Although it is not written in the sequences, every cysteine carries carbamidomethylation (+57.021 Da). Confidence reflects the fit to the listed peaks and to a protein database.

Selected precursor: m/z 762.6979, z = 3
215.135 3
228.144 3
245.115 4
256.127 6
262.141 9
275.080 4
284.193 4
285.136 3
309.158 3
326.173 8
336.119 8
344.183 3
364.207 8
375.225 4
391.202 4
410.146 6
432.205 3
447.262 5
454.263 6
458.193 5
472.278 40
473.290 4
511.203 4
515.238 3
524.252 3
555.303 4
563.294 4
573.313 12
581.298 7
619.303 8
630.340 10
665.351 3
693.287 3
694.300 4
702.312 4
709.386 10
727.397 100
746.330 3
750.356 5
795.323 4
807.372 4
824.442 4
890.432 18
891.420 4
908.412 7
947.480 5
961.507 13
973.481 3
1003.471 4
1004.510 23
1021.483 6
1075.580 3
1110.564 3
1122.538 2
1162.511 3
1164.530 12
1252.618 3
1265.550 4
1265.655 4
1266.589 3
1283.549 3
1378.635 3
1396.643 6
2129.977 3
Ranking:
1. LGIYGDMGTLTCGGYPGTPLDK, probability 0.99
Formula: C100H156N24O33S2
Monoisotopic mass: 2285.0708 Da
Precursor mass error: +0.5 ppm
Matched intensity: 67%
Bonds covered: 17 of 21
From protein: Alpha-galactosidase (LOC110529695, A0A060X3E5)
Protein positions: 118-139
Observed mass: 2285.072 Da
Ion assignments: 262.141 y2; 375.225 y3; 472.278 y4; 573.313 y5; 630.340 y6; 727.397 y7; 364.207 y7 2+; 947.480 y9; 1004.510 y10; 1164.530 y11; 284.193 b3; 447.262 b4; 619.303 b6; 750.356 b7; 807.372 b8; 908.412 b9; 1021.483 b10; 1122.538 b11; 1396.643 b14; 245.115 y2-NH3; 454.263 y4-H2O; 555.303 y5-H2O; 709.386 y7-H2O; 1378.635 b14-H2O; 256.127 int. PGT; 275.080 int. CGG; 326.173 int. PLD; 336.119 int. YGD

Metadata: The sample was taken from Oncorhynchus mykiss. Sample details: material: posterior intestinal mucosa; treatment: mock exposure (sterile tryptic soya broth); time: 3 days post exposure; extract: FASP tryptic digest. The proteins were cleaved with trypsin. Recorded on TripleTOF 5600.